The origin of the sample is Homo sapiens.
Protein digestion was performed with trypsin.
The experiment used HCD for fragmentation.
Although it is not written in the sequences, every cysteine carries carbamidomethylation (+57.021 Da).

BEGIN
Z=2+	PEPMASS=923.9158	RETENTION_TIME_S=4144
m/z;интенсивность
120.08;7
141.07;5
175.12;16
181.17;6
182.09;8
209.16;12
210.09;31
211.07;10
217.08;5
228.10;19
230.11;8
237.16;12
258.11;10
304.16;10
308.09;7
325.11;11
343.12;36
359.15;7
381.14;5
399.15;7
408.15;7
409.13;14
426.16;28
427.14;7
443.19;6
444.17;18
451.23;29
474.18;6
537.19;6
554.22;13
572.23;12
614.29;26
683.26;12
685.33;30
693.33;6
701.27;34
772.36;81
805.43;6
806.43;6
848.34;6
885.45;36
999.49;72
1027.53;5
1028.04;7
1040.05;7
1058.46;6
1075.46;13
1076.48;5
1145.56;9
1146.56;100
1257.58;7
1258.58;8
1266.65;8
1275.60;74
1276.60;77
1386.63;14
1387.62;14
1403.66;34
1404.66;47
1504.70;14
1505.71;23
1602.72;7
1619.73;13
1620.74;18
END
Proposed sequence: [Acetyl]-ANDTQEFNLSAYFER
Estimated probability: 99%
Modifications: acetylation on the N-terminus; Theoretical neutral mass: 1845.8170 Da; Share of listed intensity explained: 86%; Source protein: Dual specificity protein phosphatase 3 (DUSP3, P51452); Position in protein: 90-104; Observed mass: 1845.817 Da; Order taken from the database: A1-N2
Assigned peaks: 1146.56 = y9 | 772.36 = y6 | 1276.60 = y10 M+1 | 1275.60 = y10 | 999.49 = y8 | 1404.66 = y11 M+1 | 885.45 = y7 | 343.12 = b3 | 701.27 = b6 | 1403.66 = y11 | 210.09 = b2-H2O | 685.33 = y5 | 451.23 = y3 | 426.16 = b4-H2O | 614.29 = y4 | 1505.71 = y12 M+1 | 228.10 = b2 | 444.17 = b4 | 1620.74 = y13 M+1 | 175.12 = y1 | 1504.70 = y12 | 1387.62 = y11-NH3 M+1 | 1386.63 = y11-NH3 | 1619.73 = y13 | 1075.46 = b9 | 554.22 = b5-H2O | 683.26 = b6-H2O | 572.23 = b5 | 325.11 = b3-H2O | 304.16 = y2 | 211.07 = b2-NH3 | 258.11 = QE internal | 1258.58 = y10-NH3 | 230.11 = TQ internal | 120.08 = imm. F | 1602.72 = y13-NH3 | 359.15 = TQE internal | 1257.58 = y10-H2O | 693.33 = y11-H2O++ | 474.18 = DTQE internal | 848.34 = b7 | 217.08 = DT internal